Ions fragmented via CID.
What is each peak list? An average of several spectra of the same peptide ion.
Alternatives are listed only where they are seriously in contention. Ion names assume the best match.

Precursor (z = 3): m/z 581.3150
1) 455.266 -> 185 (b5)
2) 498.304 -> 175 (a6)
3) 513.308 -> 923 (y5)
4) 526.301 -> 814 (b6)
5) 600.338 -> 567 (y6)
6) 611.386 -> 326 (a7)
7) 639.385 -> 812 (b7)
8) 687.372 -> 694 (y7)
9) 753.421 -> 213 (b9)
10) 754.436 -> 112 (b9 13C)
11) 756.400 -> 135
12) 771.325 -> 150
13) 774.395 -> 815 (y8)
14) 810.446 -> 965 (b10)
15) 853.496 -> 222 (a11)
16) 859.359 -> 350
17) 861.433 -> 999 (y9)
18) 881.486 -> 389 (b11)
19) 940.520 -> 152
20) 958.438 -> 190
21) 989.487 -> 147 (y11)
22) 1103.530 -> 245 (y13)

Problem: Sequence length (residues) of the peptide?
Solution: Length: 20 residues.

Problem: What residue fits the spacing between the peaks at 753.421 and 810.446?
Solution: Gap: 57.025 | Match: glycine (G) | Residue mass: 57.021

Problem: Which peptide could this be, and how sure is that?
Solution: RGVAAALGGGASSSSPAAVR
Probability: 0.99

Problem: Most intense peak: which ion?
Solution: That's y9 at m/z 861.433, in other words the last 9 residues (SSSSPAAVR), charge 1+.

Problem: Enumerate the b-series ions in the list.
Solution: b5, b6, b7, b9, b10 and b11.